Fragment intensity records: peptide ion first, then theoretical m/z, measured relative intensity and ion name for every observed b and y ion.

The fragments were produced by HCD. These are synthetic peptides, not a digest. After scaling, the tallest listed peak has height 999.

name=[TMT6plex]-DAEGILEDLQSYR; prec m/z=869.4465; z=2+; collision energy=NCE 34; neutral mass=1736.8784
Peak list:
[175.119,240] y_1
[338.182,50] y_2
[345.197,440] b_1
[416.234,150] b_2
[425.214,50] y_3
[545.277,320] b_3
[553.273,70] y_4
[602.298,240] b_4
[666.357,999] y_5
[715.382,480] b_5
[781.384,190] y_6
[828.466,250] b_6
[910.427,90] y_7
[957.509,180] b_7
[1023.511,190] y_8
[1072.536,649] b_8
[1136.595,70] y_9
[1185.620,110] b_9
[1193.616,260] y_10
[1313.679,80] b_10
[1322.659,120] y_11
[1393.696,300] y_12
[1400.711,40] b_11
[1563.774,50] b_12

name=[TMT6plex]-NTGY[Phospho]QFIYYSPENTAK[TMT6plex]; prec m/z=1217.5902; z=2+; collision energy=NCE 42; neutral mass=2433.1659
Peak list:
[344.213,959] b_1
[376.276,999] y_1
[445.261,460] b_2
[447.313,559] y_2
[502.282,629] b_3
[548.361,310] y_3
[662.403,320] y_4
[745.312,470] b_4
[791.446,60] y_5
[873.371,599] b_5
[888.499,519] y_6
[1020.439,480] b_6
[1133.523,170] b_7
[1138.594,100] y_8
[1296.586,80] b_8
[1301.657,80] y_9

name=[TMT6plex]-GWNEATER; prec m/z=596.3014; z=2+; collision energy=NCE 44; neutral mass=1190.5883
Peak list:
[175.119,999] y_1
[287.192,330] b_1
[304.162,100] y_2
[405.209,90] y_3
[473.271,220] b_2
[476.246,400] y_4
[587.314,529] b_3
[605.289,80] y_5
[716.357,679] b_4
[719.332,120] y_6
[787.394,300] b_5
[888.441,100] b_6
[905.411,70] y_7
[1017.484,150] b_7

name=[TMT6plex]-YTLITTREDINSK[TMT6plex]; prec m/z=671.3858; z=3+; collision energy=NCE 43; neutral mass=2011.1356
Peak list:
[376.276,529] y_1
[393.234,529] b_1
[463.308,480] y_2
[494.281,749] b_2
[539.827,60] b_7^2+
[545.806,40] y_7^2+
[577.351,500] y_3
[596.330,40] y_8^2+
[607.365,999] b_3
[661.861,270] b_9^2+
[690.435,370] y_4
[703.396,40] y_10^2+
[720.449,490] b_4
[805.462,140] y_5
[810.462,110] y_12^2+
[821.497,120] b_5
[922.545,40] b_6
[934.504,100] y_6

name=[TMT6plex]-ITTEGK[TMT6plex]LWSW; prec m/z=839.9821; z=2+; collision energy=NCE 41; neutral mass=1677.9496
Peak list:
[205.097,70] y_1
[292.129,100] y_2
[343.254,999] b_1
[444.302,519] b_2
[544.839,739] b_6^2+
[545.350,679] b_3
[601.381,330] b_7^2+
[674.392,519] b_4
[694.421,120] b_8^2+
[731.414,280] b_5
[737.937,50] b_9^2+
[948.550,70] y_5
[1005.572,140] y_6
[1088.672,60] b_6
[1134.615,70] y_7
[1235.662,60] y_8
[1336.710,140] y_9

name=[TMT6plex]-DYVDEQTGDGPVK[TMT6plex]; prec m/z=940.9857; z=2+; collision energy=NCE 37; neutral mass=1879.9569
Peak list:
[345.197,569] b_1
[376.276,589] y_1
[475.344,20] y_2
[508.260,420] b_2
[572.397,160] y_3
[607.329,230] b_3
[629.418,999] y_4
[722.356,559] b_4
[744.445,50] y_5
[801.467,110] y_6
[851.398,180] b_5
[902.514,90] y_7
[979.457,120] b_6
[1030.573,30] y_8
[1080.505,40] b_7
[1137.526,20] b_8
[1159.616,70] y_9
[1252.553,200] b_9
[1274.643,50] y_10
[1309.575,50] b_10
[1373.711,20] y_11
[1505.696,20] b_12
[1536.774,20] y_12

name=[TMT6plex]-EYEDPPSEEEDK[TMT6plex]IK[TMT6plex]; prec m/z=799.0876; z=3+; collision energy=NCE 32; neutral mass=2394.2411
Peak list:
[359.213,90] b_1
[376.276,80] y_1
[423.812,240] y_3^2+
[481.326,40] y_4^2+
[489.360,30] y_2
[522.276,40] b_2
[545.847,40] y_5^2+
[610.369,40] y_6^2+
[651.319,70] b_3
[674.890,10] y_7^2+
[718.406,30] y_8^2+
[766.346,779] b_4
[766.932,100] y_9^2+
[815.459,999] y_10^2+
[846.618,30] y_3
[863.398,20] b_5
[872.972,30] y_11^2+
[937.493,10] y_12^2+
[953.952,20] b_12^2+
[961.645,10] y_4
[1010.494,20] b_13^2+
[1019.025,20] y_13^2+
[1090.687,10] y_5
[1549.638,20] b_11

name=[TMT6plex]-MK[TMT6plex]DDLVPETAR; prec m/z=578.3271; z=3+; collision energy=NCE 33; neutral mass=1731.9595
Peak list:
[175.119,260] y_1
[246.156,30] y_2
[287.153,30] y_5^2+
[347.204,180] y_3
[359.738,20] b_2^2+
[417.251,350] b_3^2+
[474.765,999] b_4^2+
[531.307,430] b_5^2+
[573.299,390] y_5
[580.841,779] b_6^2+
[672.367,40] y_6
[686.885,80] y_10^2+
[693.889,230] b_8^2+
[744.413,50] b_9^2+
[779.931,120] b_10^2+
[785.452,330] y_7
[900.479,190] y_8
[1160.675,80] b_6

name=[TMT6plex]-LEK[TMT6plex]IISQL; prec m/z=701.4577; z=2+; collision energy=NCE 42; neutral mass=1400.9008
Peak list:
[132.102,30] y_1
[260.160,30] y_2
[343.254,330] b_1
[347.193,30] y_3
[471.823,999] b_4^2+
[472.297,519] b_2
[528.365,629] b_5^2+
[571.881,390] b_6^2+
[635.910,160] b_7^2+
[829.555,150] b_3
[930.619,70] y_6
[942.639,100] b_4
[1055.723,40] b_5
[1059.661,70] y_7
[1142.755,20] b_6

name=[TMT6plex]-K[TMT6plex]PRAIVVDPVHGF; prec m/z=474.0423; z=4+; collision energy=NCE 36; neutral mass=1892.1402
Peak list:
[166.086,50] y_1
[223.108,50] y_2
[280.866,20] b_3^3+
[294.218,10] b_1^2+
[304.545,10] b_4^3+
[342.239,20] b_5^3+
[360.167,160] y_3
[375.262,50] b_6^3+
[408.285,40] b_7^3+
[446.627,999] b_8^3+
[478.978,170] b_9^3+
[512.001,20] b_10^3+
[512.855,30] b_5^2+
[556.288,40] y_5
[562.389,70] b_6^2+
[611.924,40] b_7^2+
[669.437,729] b_8^2+
[717.964,80] b_9^2+
[767.498,20] b_10^2+

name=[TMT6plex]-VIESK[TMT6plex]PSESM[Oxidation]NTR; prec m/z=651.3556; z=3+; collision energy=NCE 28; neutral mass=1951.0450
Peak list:
[175.119,250] y_1
[329.239,250] b_1
[508.331,999] b_5^2+
[664.895,500] b_8^2+
[691.351,250] y_10^2+
[812.414,250] y_12^2+

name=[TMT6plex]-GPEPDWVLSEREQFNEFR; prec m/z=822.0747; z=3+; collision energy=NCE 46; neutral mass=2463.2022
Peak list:
[175.119,769] y_1
[226.119,80] y_3^2+
[287.192,420] b_1
[322.187,759] y_2
[384.244,50] b_2
[451.230,60] y_3
[513.287,639] b_3
[563.275,30] y_8^2+
[565.273,60] y_4
[610.340,40] b_4
[627.797,20] y_9^2+
[712.341,60] y_5
[725.367,999] b_5
[748.391,20] b_11^2+
[840.400,80] y_6
[870.429,40] y_13^2+
[911.446,120] b_6
[969.442,60] y_7
[976.469,20] y_15^2+
[1010.514,40] b_7

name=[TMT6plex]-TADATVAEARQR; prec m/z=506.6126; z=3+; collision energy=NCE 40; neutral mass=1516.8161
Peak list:
[175.119,430] y_1
[230.143,20] y_3^2+
[265.662,999] y_4^2+
[303.178,160] y_2
[330.183,40] y_5^2+
[331.218,100] b_1
[365.701,100] y_6^2+
[402.255,110] b_2
[415.236,80] y_7^2+
[459.279,20] y_3
[465.759,60] y_8^2+
[501.278,709] y_9^2+
[517.282,719] b_3
[530.316,90] y_4
[558.791,60] y_10^2+
[588.319,410] b_4
[594.310,110] y_11^2+
[608.330,80] b_10^2+
[659.358,70] y_5
[672.359,140] b_11^2+
[689.367,420] b_5
[730.395,90] y_6
[788.435,70] b_6
[829.464,30] y_7
[859.472,40] b_7
[930.512,10] y_8
[988.515,20] b_8